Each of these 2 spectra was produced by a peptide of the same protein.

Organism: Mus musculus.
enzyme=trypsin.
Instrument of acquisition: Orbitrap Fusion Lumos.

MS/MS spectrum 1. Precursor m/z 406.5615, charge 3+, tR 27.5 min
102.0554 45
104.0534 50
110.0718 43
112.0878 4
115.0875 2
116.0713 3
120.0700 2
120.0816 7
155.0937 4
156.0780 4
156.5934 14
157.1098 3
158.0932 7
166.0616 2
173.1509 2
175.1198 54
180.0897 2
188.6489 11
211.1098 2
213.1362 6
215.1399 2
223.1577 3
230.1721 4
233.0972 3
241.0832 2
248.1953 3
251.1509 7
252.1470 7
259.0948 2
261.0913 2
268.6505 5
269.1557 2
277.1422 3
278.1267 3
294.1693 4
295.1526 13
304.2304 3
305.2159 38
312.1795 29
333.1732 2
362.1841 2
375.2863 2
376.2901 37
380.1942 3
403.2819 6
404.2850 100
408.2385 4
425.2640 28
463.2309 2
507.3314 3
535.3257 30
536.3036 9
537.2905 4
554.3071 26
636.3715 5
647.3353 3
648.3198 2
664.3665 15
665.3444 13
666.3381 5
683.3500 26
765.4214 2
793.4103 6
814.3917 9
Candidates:
  [+304.2071]-VMEELHR: 99%
Assigned peaks: 404.2850 b(1), 175.1198 y(1), 104.0534 immonium M, 102.0554 immonium E, 110.0718 immonium H, 305.2159 intact tag, 376.2901 a(1), 535.3257 b(2), 312.1795 y(2), 425.2640 y(3), 683.3500 y(5), 554.3071 y(4), 664.3665 b(3), 156.5934 y(2)++, 665.3444 y(5)-H2O, 295.1526 y(2)-NH3, 814.3917 y(6), 251.1509 int(LH), 158.0932 y(1)-NH3, 793.4103 b(4), 213.1362 y(3)++, 636.3715 a(3), 268.6505 y(4)-H2O++, 112.0878 immonium R-NH3, 408.2385 y(3)-NH3, 294.1693 y(2)-H2O, 380.1942 int(ELH), 157.1098 y(1)-H2O, 507.3314 a(2), 223.1577 int(LH-CO), 233.0972 int(ME-CO), 241.0832 int(EE-H2O), 259.0948 int(EE), 261.0913 int(ME), 333.1732 y(5)-H2O++, 362.1841 int(ELH-H2O), 765.4214 a(4)

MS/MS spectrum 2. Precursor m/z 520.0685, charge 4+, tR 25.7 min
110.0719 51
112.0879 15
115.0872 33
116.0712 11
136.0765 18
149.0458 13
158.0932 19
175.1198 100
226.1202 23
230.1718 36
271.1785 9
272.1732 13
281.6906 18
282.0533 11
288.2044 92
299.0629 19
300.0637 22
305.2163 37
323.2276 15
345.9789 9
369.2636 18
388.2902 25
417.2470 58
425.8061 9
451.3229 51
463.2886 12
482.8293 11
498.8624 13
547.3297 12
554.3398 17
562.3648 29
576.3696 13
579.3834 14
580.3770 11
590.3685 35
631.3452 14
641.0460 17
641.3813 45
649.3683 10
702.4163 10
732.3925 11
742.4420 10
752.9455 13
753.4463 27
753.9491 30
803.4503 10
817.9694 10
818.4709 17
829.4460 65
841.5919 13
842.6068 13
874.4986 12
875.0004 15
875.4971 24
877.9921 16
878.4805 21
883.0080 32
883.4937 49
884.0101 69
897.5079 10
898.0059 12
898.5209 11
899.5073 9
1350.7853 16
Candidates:
  [+304.2071]-K[+304.2071]LNQRPTVDELR: 99%
Assigned peaks: 175.1198 y(1), 288.2044 y(2), 829.4460 y(7), 417.2470 y(3), 305.2163 intact tag, 158.0932 y(1)-NH3, 369.2636 b(1)++, 554.3398 b(9)+++, 112.0879 immonium R-NH3, 631.3452 y(5), 482.8293 b(3)++, 732.3925 y(6), 425.8061 b(2)++, 271.1785 y(2)-NH3

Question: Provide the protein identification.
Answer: Phosphatase and actin regulator 3 (Phactr3, Q8BYK5).

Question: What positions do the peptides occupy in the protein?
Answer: VMEELHR (292-298), KLNQRPTVDELR (481-492).

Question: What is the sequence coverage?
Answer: Of 558 residues, they cover 19 (3%).